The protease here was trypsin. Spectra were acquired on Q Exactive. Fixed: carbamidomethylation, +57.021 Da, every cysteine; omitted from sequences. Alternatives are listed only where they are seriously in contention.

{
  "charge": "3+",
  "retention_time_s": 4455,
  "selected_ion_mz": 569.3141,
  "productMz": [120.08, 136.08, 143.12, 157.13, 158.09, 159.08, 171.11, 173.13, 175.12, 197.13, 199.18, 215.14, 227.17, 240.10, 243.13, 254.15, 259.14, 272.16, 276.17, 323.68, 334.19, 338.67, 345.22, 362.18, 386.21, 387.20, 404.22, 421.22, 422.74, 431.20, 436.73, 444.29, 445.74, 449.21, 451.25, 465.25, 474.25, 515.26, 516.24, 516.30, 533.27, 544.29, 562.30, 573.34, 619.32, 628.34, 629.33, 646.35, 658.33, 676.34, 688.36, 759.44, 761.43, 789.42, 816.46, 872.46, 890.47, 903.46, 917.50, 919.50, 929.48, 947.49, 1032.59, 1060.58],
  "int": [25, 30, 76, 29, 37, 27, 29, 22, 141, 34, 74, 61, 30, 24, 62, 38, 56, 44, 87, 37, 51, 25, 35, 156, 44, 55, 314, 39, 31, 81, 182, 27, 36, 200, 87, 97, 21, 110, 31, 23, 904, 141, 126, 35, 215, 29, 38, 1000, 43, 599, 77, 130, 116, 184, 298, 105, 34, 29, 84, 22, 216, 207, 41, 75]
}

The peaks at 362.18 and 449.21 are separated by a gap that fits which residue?
Gap: 87.03 | Match: serine (S) | Residue mass: 87.03

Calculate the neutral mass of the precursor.
1704.920 Da, which is the difference m/z − 1.00728 multiplied by 3.

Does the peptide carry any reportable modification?
Yes, namely cyclisation to pyroglutamate on the N-terminus.

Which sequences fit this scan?
(pyro)-QLHSLGGLTGLLEQTR, 99%

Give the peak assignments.
175.12 = y1; 276.17 = y2; 404.22 = y3; 533.27 = y4; 646.35 = y5; 323.68 = y5²⁺; 759.44 = y6; 816.46 = y7; 917.50 = y8; 362.18 = b3; 449.21 = b4; 562.30 = b5; 619.32 = b6; 676.34 = b7; 338.67 = b7²⁺; 789.42 = b8; 890.47 = b9; 445.74 = b9²⁺; 947.49 = b10; 474.25 = b10²⁺; 1060.58 = b11; 158.09 = y1-NH3; 259.14 = y2-NH3; 386.21 = y3-H2O; 387.20 = y3-NH3; 515.26 = y4-H2O; 516.24 = y4-NH3; 628.34 = y5-H2O; 629.33 = y5-NH3; 431.20 = b4-H2O; 658.33 = b7-H2O; 872.46 = b9-H2O; 436.73 = b9-H2O²⁺; 929.48 = b10-H2O; 465.25 = b10-H2O²⁺; 197.13 = a2; 334.19 = a3; 421.22 = a4; 761.43 = a8; 919.50 = a10; 1032.59 = a11; 143.12 = int LG-CO; 159.08 = int TG; 171.11 = int LG; 199.18 = int LL-CO; 215.14 = int LT; 227.17 = int LL; 243.13 = int LE; 254.15 = int GLT-H2O; 272.16 = int GLT

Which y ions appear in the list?
y1, y2, y3, y4, y5, y6, y7 and y8.

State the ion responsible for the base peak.
The m/z 646.35 peak is y5, meaning the last 5 residues (LEQTR), charge 1+.

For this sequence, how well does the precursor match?
m/z (calc) = 569.3126; error = +2.7 ppm.

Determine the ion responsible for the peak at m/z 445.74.
The peak at m/z 445.74 is assigned to b9²⁺, which represents the first 9 residues (QLHSLGGLT), charge 2+.